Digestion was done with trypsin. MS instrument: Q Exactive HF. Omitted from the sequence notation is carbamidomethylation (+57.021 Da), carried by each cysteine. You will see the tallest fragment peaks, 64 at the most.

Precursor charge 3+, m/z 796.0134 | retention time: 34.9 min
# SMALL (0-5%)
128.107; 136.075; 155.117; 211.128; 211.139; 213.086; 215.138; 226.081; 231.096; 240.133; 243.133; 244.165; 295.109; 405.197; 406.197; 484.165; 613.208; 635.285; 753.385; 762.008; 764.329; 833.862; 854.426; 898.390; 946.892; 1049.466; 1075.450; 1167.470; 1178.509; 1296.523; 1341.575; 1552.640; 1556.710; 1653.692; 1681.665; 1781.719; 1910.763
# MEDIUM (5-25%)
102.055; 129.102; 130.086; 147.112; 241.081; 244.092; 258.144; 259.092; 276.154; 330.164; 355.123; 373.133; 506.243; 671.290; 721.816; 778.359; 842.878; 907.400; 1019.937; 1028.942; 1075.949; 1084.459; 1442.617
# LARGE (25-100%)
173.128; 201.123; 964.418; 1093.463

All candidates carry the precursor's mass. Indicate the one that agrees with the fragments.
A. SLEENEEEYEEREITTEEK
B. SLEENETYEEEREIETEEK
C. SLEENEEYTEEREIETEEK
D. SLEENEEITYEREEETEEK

It is D, SLEENEEITYEREEETEEK. Looking at matched b and y ions, we get 12 for A, 12 for B, 13 for C and 20 for D.

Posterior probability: 90%
Fragment matches: E immonium = 102.055, y1-H2O = 129.102, y1-NH3 = 130.086, Y immonium = 136.075, y1 = 147.112, a2 = 173.128, b2 = 201.123, int(ET-H2O) = 213.086, int(IT) = 215.138, int(EN-H2O) = 226.081, int(ET) = 231.096, int(EE-H2O) = 241.081, int(LE) = 243.133, int(EN) = 244.092, y2-H2O = 258.144, int(EE) = 259.092, y2 = 276.154, b3 = 330.164, int(EEN-H2O) = 355.123, int(EEN) = 373.133, y3 = 405.197, y4 = 506.243, y5 = 635.285, y10²⁺ = 671.290, y11²⁺ = 721.816, y6 = 764.329, y12²⁺ = 778.359, y13²⁺ = 842.878, y14-H2O²⁺ = 898.390, y14²⁺ = 907.400, y15²⁺ = 964.418, y16-H2O²⁺ = 1019.937, y16²⁺ = 1028.942, y8 = 1049.466, y17-H2O²⁺ = 1084.459, y17²⁺ = 1093.463, y9 = 1178.509, y10 = 1341.575, y11 = 1442.617